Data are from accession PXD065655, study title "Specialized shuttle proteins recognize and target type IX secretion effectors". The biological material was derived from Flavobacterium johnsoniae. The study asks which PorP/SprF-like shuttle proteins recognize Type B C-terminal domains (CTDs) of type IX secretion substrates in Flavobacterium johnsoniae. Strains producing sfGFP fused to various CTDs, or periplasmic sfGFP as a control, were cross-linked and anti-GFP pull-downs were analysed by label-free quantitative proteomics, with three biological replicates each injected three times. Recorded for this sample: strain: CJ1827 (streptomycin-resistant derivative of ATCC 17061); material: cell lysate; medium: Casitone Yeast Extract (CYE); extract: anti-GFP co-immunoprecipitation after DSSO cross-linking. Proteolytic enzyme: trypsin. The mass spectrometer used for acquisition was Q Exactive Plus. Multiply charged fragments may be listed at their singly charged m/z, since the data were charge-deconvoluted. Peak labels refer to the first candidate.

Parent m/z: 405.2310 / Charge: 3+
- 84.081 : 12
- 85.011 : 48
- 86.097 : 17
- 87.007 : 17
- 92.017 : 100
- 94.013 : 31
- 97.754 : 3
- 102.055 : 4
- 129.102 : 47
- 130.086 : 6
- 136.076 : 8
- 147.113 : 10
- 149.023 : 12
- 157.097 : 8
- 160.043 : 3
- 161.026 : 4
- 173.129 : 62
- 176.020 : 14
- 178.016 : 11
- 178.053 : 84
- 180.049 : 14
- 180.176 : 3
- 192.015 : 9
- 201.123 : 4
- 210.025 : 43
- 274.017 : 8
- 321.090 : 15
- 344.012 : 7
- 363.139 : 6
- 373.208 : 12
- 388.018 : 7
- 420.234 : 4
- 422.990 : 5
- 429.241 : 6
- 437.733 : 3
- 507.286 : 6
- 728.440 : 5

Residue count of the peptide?
It has 11 residues.

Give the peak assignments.
147.113 = y(1), 373.208 = y(3), 429.241 = y(7)++, 507.286 = y(9)++, 201.123 = b(2), 129.102 = y(1)-H2O, 130.086 = y(1)-NH3, 420.234 = y(7)-H2O++, 173.129 = a(2), 84.081 = Imm-K-NH3, 86.097 = Imm-L/I, 102.055 = Imm-E

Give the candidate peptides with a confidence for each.
SIGVENLKPEK
Probability correct: 99%

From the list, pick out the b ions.
b2.

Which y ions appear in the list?
y1, y3, y7 and y9.